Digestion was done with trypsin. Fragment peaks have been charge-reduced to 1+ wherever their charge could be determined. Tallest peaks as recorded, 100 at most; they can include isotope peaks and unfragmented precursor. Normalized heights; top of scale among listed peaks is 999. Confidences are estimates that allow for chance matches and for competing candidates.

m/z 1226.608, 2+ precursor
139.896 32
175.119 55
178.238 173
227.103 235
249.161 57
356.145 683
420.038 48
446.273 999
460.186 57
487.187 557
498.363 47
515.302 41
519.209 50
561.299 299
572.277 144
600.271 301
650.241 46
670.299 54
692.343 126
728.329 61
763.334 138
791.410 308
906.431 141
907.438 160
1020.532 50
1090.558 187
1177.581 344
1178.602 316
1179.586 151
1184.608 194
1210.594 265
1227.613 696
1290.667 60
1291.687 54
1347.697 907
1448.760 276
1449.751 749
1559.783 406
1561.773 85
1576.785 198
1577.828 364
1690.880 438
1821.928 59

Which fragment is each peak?
- y1, 175.119
- y4, 446.273
- y5, 561.299
- y6, 692.343
- y7, 791.410
- y8, 906.431
- y10, 1090.558
- y11, 1177.581
- y12, 1290.667
- y13, 1347.697
- y14, 1448.760
- y15, 1576.785
- b6, 763.334
- y15-NH3, 1559.783
- a2, 249.161
- internal PE, 227.103
- internal PEE, 356.145
- internal PEEM, 487.187
- internal YPEE, 519.209
- internal PEEMI, 600.271
- internal PEEMIQ, 728.329
- y8 13C, 907.438

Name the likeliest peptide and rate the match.
1. IYPEEMIQTGISAIDVMN[Deamidated]SIAR: secure

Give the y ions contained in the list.
y1, y4, y5, y6, y7, y8, y10, y11, y12, y13, y14 and y15.